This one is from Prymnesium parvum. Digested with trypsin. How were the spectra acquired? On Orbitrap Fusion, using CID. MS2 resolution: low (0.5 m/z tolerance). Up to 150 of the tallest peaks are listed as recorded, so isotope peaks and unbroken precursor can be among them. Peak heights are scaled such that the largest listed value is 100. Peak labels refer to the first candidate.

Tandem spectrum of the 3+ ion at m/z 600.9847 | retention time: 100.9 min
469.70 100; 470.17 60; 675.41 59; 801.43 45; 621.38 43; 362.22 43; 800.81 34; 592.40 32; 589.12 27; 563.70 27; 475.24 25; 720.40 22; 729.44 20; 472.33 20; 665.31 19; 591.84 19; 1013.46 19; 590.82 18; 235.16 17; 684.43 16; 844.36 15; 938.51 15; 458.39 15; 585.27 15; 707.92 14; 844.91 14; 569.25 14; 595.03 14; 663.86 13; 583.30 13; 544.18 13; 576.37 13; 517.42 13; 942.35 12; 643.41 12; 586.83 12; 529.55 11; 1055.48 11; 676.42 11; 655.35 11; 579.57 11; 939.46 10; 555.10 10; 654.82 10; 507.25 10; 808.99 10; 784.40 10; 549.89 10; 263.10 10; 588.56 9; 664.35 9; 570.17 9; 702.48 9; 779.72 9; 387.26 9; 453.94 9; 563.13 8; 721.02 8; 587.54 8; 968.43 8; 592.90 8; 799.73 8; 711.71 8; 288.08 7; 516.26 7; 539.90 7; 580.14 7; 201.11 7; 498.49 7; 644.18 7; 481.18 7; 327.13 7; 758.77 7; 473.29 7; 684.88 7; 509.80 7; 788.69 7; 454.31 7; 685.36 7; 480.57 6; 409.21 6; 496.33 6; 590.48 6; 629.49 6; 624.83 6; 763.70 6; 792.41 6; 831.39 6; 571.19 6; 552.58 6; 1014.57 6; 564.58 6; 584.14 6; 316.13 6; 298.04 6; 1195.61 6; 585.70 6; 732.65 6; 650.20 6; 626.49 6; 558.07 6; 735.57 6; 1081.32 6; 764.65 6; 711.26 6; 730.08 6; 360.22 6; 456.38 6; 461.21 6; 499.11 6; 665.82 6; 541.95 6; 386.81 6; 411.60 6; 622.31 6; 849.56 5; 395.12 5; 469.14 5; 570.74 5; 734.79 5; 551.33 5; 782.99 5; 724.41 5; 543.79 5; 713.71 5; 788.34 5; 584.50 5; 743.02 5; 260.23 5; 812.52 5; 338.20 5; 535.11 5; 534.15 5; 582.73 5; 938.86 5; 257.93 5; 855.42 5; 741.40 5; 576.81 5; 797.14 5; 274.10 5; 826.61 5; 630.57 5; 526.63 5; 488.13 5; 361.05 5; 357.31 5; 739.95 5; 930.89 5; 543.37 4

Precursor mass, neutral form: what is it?
1799.932 Da, from (m/z − 1.00728) × 3.

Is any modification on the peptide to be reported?
Nope.

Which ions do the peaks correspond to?
362.22 (y3 +SQK), 475.24 (y4 +I), 675.41 (y6 +SL), 665.31 (y13(2+)), 808.99 (y15(2+) +TW), 569.25 (b5), 684.43 (b6 +D), 942.35 (b9 +NSG), 1013.46 (b10 +A), 507.25 (b10(2+)), 563.70 (b11(2+) +I), 663.86 (b13(2+) +SL), 720.40 (b14(2+) +I), 654.82 (b13-H2O(2+)), 595.03 (prec-H2O(3+)), 676.42 (y6 isotope), 1014.57 (b10 isotope)

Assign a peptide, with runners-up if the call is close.
AITWPDNSGAISLISQK - 99%

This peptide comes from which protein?
Myosin motor domain-containing protein (AB1Y20_007233, A0AB34IVI2), residues 727 to 743.

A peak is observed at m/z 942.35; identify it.
The ion at m/z 942.35 is b9, corresponding to the first 9 residues (AITWPDNSG), charge 1+.

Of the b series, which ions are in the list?
b5, b6, b9, b10, b11, b13 and b14.